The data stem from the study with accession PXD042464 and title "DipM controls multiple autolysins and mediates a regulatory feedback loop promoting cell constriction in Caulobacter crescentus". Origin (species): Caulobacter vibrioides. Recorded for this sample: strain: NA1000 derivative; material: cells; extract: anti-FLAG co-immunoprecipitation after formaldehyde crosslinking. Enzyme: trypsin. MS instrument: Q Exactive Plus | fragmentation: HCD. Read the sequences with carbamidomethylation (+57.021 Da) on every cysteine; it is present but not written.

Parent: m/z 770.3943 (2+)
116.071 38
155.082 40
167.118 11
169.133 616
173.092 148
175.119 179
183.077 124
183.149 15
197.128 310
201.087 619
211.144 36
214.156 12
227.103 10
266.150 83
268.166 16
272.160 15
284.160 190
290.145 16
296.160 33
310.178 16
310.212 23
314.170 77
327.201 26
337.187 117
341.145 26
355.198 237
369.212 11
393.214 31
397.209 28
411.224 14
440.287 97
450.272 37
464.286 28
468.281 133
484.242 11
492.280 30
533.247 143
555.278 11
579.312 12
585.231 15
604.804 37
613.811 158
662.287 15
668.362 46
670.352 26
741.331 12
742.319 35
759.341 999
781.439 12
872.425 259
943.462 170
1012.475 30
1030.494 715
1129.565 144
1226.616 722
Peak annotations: 175.119 -> y1+ +R | 290.145 -> y2+ +D | 533.247 -> y4+ +GW | 662.287 -> y5+ +E | 759.341 -> y6+ +P | 872.425 -> y7+ +L | 943.462 -> y8+ +A | 1030.494 -> y9+ +S | 1129.565 -> y10+ +V | 1226.616 -> y11+ +P | 613.811 -> y11++ | 670.352 -> y12++ +L | 201.087 -> b2+ +EA | 314.170 -> b3+ +L | 411.224 -> b4+ +P | 668.362 -> b7+ +VSA | 781.439 -> b8+ +L | 741.331 -> y6-H2O+ | 742.319 -> y6-NH3+ | 1012.475 -> y9-H2O+ | 604.804 -> y11-H2O++ | 183.077 -> b2-H2O+ | 296.160 -> b3-H2O+ | 393.214 -> b4-H2O+ | 492.280 -> b5-H2O+ | 579.312 -> b6-H2O+ | 173.092 -> a2+ | 169.133 -> internal-PV-CO | 183.149 -> internal-LP-CO | 197.128 -> internal-PV | 211.144 -> internal-LP | 227.103 -> internal-PE | 266.150 -> internal-PVS-H2O | 272.160 -> internal-SAL | 284.160 -> internal-PVS | 310.212 -> internal-LPV | 355.198 -> internal-PVSA | 369.212 -> internal-SALP | 397.209 -> internal-LPEG | 468.281 -> internal-PVSAL | 585.231 -> internal-PEGWD
Possible peptides: {"EALPVSALPEGWDR": "99%"}
Modifications: none
Elemental formula: C69H106N18O22
Precursor mass error: +0.7 ppm
Explained intensity: 93%
Bond coverage: 11 of 13
Source protein: Protein translocase subunit SecA (secA, B8H392)
Taxon: Caulobacter vibrioides
Residues the ladder does not order: E1-A2, G11-W12